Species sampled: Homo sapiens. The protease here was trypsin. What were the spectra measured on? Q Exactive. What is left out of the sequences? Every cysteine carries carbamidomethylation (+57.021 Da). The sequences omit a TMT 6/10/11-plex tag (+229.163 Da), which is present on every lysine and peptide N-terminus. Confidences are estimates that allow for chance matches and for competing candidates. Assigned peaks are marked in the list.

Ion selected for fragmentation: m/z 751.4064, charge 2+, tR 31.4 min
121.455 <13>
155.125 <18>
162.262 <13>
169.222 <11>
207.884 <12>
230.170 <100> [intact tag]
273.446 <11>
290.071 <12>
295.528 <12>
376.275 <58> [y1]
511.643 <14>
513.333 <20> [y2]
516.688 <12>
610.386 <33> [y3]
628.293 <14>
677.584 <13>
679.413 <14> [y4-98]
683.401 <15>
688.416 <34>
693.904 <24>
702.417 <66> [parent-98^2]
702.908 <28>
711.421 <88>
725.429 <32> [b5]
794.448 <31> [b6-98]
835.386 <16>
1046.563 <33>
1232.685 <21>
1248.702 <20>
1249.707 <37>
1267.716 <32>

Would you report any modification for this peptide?
Yes: phosphorylation on S6.

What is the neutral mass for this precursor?
1500.798 Da, calculated as (m/z − 1.00728) × 2.

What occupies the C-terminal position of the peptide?
Lysine, K.

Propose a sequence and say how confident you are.
1) GQGPRS[Phospho]PHK: 99%